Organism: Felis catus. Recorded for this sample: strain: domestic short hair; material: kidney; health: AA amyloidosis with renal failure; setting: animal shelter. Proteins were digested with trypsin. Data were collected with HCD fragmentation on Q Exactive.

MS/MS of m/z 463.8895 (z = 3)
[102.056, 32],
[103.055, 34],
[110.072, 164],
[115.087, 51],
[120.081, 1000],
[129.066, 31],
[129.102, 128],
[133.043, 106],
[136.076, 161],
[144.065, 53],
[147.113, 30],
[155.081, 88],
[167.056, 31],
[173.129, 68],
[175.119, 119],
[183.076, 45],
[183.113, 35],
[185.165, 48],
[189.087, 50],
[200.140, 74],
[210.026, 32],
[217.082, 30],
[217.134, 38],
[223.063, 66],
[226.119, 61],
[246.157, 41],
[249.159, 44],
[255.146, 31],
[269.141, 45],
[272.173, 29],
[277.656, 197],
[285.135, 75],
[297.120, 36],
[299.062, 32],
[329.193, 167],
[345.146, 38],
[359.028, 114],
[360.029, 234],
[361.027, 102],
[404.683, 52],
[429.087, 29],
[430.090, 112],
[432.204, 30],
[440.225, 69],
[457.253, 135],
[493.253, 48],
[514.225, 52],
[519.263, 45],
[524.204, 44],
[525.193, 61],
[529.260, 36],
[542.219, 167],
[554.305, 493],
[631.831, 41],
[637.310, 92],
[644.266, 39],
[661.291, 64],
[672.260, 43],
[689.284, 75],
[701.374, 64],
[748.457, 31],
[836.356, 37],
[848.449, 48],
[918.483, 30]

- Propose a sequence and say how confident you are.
  C(+57.02)PFHFFPQGPR
Conf.: very strong, 99%

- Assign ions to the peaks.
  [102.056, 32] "n/a",
[103.055, 34] "n/a",
[110.072, 164] "imm(H)",
[115.087, 51] "n/a",
[120.081, 1000] "imm(F)",
[129.066, 31] "n/a",
[129.102, 128] "n/a",
[133.043, 106] "a1",
[136.076, 161] "n/a",
[144.065, 53] "n/a",
[147.113, 30] "n/a",
[155.081, 88] "internal GP",
[167.056, 31] "n/a",
[173.129, 68] "n/a",
[175.119, 119] "y1",
[183.076, 45] "n/a",
[183.113, 35] "n/a",
[185.165, 48] "n/a",
[189.087, 50] "n/a",
[200.140, 74] "n/a",
[210.026, 32] "n/a",
[217.082, 30] "n/a",
[217.134, 38] "n/a",
[223.063, 66] "n/a",
[226.119, 61] "internal PQ",
[246.157, 41] "n/a",
[249.159, 44] "n/a",
[255.146, 31] "y2-17",
[269.141, 45] "y5-17(2+)",
[272.173, 29] "y2",
[277.656, 197] "y5(2+)",
[285.135, 75] "internal FH",
[297.120, 36] "n/a",
[299.062, 32] "n/a",
[329.193, 167] "y3",
[345.146, 38] "b5(2+)",
[359.028, 114] "n/a",
[360.029, 234] "n/a",
[361.027, 102] "n/a",
[404.683, 52] "n/a",
[429.087, 29] "n/a",
[430.090, 112] "n/a",
[432.204, 30] "internal FHF",
[440.225, 69] "y4-17",
[457.253, 135] "y4",
[493.253, 48] "y8(2+)",
[514.225, 52] "a4",
[519.263, 45] "n/a",
[524.204, 44] "b4-18",
[525.193, 61] "n/a",
[529.260, 36] "internal PFHF",
[542.219, 167] "b4",
[554.305, 493] "y5",
[631.831, 41] "n/a",
[637.310, 92] "n/a",
[644.266, 39] "n/a",
[661.291, 64] "a5",
[672.260, 43] "n/a",
[689.284, 75] "b5",
[701.374, 64] "y6",
[748.457, 31] "n/a",
[836.356, 37] "b6",
[848.449, 48] "y7",
[918.483, 30] "n/a"

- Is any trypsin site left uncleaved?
  No, none.

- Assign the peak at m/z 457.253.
  m/z: 457.253 | Ion: y4 | Description: the last 4 residues (QGPR), charge 1+

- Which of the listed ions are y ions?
  y1, y2, y3, y4, y5, y6, y7 and y8.

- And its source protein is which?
  Odontogenesis associated phosphoprotein (ODAPH, A0ABI7XE88), residues 70 to 80.